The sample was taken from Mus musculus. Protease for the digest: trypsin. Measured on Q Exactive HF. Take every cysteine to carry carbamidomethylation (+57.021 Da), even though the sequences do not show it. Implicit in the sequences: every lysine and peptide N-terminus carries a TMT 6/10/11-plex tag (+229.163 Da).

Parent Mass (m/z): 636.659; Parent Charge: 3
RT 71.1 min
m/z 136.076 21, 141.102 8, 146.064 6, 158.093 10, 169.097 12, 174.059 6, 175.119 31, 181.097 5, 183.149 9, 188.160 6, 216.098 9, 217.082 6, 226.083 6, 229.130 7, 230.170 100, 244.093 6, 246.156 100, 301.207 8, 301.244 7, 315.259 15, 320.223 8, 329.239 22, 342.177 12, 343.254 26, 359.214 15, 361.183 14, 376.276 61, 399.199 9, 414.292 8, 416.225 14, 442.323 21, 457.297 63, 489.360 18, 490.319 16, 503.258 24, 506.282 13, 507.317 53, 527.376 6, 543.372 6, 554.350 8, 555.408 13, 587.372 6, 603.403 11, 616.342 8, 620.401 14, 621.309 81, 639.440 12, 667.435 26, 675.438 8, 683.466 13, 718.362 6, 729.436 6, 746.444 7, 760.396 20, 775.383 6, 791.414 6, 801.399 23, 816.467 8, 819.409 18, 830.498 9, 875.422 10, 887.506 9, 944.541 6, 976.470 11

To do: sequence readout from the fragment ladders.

The precursor ion at m/z 636.659 carries charge 3+, so its neutral mass is 1906.955 Da.

y-ion ladder, read starting at the C-terminus, from H2O plus a proton (19.018):
y1 175.119: +156.101 = R
y(n) 416.225: +241.106 = an open gap
y(n) 503.258: +87.033 = S
y(n) 616.342: +113.084 = L/I
y(n) 760.396: +144.054 = a gap consistent with G + S
y(n) 875.422: +115.026 = D
y(n) 976.470: +101.048 = T
Gap from the last y ion to MH+: 931.49 = an open gap

We read the b series from the N-terminus, starting from a proton (1.007):
b1 359.214: +358.207 = E with the terminal +229.16
b2 506.282: +147.068 = F
b3 621.309: +115.027 = D
b4 718.362: +97.053 = P
b5 819.409: +101.047 = T

Given the precursor mass, the b ion at 819.409 and the y ion at 976.470 break bonds that are 113.09 apart: L/I

Result: EFDPTLTD<gap 144.054>LS<gap 241.106>R, incomplete where a mass is shown. L is written for L/I.

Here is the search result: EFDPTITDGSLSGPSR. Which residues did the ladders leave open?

- GS: calculated 144.053, observed 144.054
- GPS: calculated 241.106, observed 241.106
Its calculated mass is 1906.948 Da, and the precursor gives 1906.955.

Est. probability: 0.99
Assignments:
  158.09 y1-NH3
  175.12 y1
  230.17 tag ion
  342.18 y3-NH3
  359.21 b1
  399.20 y4-NH3
  416.23 y4
  503.26 y5
  506.28 b2
  616.34 y6
  621.31 b3
  718.36 b4
  760.40 y8
  775.38 y15 2+
  791.41 a5
  801.40 b5-H2O
  819.41 b5
  875.42 y9
  976.47 y10
Probably co-isolated: VQPIYGGTNEIMK [z=3] - y1 376.28, b2 457.30, y2 507.32, b3 554.35, y3 620.40, b4 667.44, b5 830.50, b7 944.54